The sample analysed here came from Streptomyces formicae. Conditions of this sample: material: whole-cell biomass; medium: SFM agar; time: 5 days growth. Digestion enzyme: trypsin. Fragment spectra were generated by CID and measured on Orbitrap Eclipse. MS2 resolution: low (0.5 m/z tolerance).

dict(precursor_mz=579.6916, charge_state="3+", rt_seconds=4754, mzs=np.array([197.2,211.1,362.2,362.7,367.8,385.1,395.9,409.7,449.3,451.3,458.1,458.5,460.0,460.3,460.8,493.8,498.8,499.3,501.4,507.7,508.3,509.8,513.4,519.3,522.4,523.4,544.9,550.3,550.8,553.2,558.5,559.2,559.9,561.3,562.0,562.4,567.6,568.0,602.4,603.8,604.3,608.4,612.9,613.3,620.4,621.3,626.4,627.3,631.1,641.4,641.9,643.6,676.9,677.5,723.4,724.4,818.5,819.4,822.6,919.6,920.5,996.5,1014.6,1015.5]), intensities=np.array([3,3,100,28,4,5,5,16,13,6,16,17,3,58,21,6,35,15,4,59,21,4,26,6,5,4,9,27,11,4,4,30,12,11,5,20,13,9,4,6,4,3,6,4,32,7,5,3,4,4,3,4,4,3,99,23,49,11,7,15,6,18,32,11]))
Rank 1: [TMTpro]-LTTPTPVPLGAPIR
Match probability: 99%
Molecular formula: C74[13C]7H138N18[15N]2O21
Theoretical neutral mass: 1736.0521 Da
Mass error: +0.5 ppm
Explained intensity: 70%
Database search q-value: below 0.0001
Organism: Streptomyces formicae
Residues the ladder does not order: L1-T2, P4-T5, P12-R14
Peak assignments:
| m/z | ion |
|---|---|
| 362.2 | y7(2+) |
| 409.7 | b5(2+) |
| 458.5 | b6(2+) |
| 460.3 | y9(2+) |
| 498.8 | b7-H2O(2+) |
| 501.4 | b2-H2O |
| 507.7 | b7(2+) |
| 513.4 | y5 |
| 519.3 | b2 |
| 550.3 | y11-H2O(2+) |
| 559.2 | y11(2+) |
| 602.4 | b3-H2O |
| 603.8 | b9-H2O(2+) |
| 608.4 | y6-H2O |
| 612.9 | b9(2+) |
| 620.4 | b3 |
| 621.3 | b3+i |
| 626.4 | y6 |
| 627.3 | y6+i |
| 641.4 | b10(2+) |
| 676.9 | b11(2+) |
| 723.4 | y7 |
| 724.4 | y7+i |
| 818.5 | b5 |
| 819.4 | b5+i |
| 822.6 | y8 |
| 919.6 | y9 |
| 920.5 | y9+i |
| 1014.6 | b7 |
| 1015.5 | b7+i |